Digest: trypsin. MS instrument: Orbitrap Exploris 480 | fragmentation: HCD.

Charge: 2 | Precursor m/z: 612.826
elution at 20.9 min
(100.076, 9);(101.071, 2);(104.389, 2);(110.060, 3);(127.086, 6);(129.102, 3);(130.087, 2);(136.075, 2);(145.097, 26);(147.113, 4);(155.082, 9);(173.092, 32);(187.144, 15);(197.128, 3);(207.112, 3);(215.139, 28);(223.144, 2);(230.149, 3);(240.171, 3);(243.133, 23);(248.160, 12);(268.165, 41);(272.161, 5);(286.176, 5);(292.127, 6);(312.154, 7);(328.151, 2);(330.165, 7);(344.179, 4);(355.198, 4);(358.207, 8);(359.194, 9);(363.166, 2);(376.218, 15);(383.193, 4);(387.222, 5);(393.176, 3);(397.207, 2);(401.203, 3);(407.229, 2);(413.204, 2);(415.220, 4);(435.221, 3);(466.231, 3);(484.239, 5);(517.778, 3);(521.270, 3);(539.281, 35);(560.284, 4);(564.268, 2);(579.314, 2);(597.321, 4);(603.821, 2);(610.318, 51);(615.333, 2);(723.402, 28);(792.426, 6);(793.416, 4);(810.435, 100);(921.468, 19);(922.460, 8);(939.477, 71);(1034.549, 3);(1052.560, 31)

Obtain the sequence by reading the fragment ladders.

For the precursor at m/z 612.826 in charge state 2+, the neutral mass is 1223.637 Da.

Stepping through the y ions from the C-terminus, beginning from water plus a proton (19.018):
y1 147.113: +128.095 = K
y2 248.160: +101.047 = T
y3 376.218: +128.058 = Q
y4 539.281: +163.063 = Y
y5 610.318: +71.037 = A
y6 723.402: +113.084 = L/I
y7 810.435: +87.033 = S
y8 939.477: +129.042 = E
y9 1052.560: +113.083 = L/I
Last y ion to whole peptide (MH+): 172.08 = a gap, perhaps A + T

b fragments, read from the N-terminus, starting with one proton (1.007):
b2 173.092: +172.085 = a gap, perhaps A + T
b3 286.176: +113.084 = L/I
b4 415.220: +129.044 = E
b6 615.333: +200.113 = a gap, perhaps L/I + S, or T + V

These steps get as far as [172.085]LESLAYQTK, leaving the gaps open. Each L may be isoleucine.

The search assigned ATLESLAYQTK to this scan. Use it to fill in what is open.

172.085: AT, 172.085 by calculation
Whole peptide: calculated 1223.640 Da, measured 1223.637.

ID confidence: 0.99
Labelled peaks:
y7+	810.435
y8+	939.477
y5+	610.318
b3-H2O+	268.165
y4+	539.281
b2+	173.092
y9+	1052.560
y6+	723.402
internal-TL	215.139
a2+	145.097
internal-LE	243.133
y8-H2O+	921.468
internal-TL-CO	187.144
y3+	376.218
y2+	248.160
b2-H2O+	155.082
y3-NH3+	359.194
y3-H2O+	358.207
internal-LES	330.165
internal-LES-H2O	312.154
y7-H2O+	792.426
internal-YQ	292.127
b5-H2O+	484.239
internal-SLA	272.161
b3+	286.176
a4+	387.222
b4+	415.220
y1+	147.113
internal-TLE	344.179
b6-H2O+	597.321
y1-H2O+	129.102
internal-SLAY	435.221
y9-H2O+	1034.549
internal-YQT	393.176
internal-TL-H2O	197.128
y9-H2O++	517.778
y2-H2O+	230.149
internal-ESLA	401.203
y4-H2O+	521.270
internal-AYQ	363.166
imm(Q)	101.071
precursor-H2O++	603.821
b6+	615.333
y1-NH3+	130.087
b4-H2O+	397.207
imm(Y)	136.075